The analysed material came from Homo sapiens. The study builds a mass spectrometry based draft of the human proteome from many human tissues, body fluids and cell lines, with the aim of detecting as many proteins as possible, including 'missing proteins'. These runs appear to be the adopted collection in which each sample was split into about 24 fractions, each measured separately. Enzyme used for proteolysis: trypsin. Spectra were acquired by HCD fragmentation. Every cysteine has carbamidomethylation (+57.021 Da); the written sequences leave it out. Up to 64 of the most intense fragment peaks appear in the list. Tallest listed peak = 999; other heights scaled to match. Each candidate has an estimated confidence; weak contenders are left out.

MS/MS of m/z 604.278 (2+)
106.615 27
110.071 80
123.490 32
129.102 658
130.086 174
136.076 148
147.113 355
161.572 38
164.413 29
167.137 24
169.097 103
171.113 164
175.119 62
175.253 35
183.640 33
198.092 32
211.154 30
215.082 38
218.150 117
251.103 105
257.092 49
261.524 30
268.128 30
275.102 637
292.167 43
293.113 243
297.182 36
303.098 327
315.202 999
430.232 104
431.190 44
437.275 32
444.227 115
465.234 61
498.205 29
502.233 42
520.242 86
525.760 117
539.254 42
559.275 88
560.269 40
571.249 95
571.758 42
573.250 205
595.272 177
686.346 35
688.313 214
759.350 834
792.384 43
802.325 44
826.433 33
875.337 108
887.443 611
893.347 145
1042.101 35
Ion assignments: 147.113 [y(1) +K], 218.150 [y(2) +A], 315.202 [y(3) +P], 430.232 [y(4) +D], 559.275 [y(5) +E], 688.313 [y(6) +E], 759.350 [y(7) +A], 887.443 [y(8) +K], 444.227 [y(8)(2+)], 525.760 [y(9)(2+) +Y], 520.242 [b(4)], 893.347 [b(7) +EED], 129.102 [y(1)-H2O], 130.086 [y(1)-NH3], 303.098 [b(2)-H2O], 431.190 [b(3)-H2O], 502.233 [b(4)-H2O], 875.337 [b(7)-H2O], 293.113 [a(2)], 595.272 [p-H2O(2+)], 169.097 [PA internal], 292.167 [YK internal], 136.076 [imm(Y)]
Interpretation: (+42.01)-DYKAEEDPAK
Chance of being right: 0.99
Could also be: none
Mods: acetylation on the N-terminus | Bond coverage: 9 of 9 | Taxon: Homo sapiens | Neutral mass: 1206.541 Da | Residues whose order the peaks leave open: none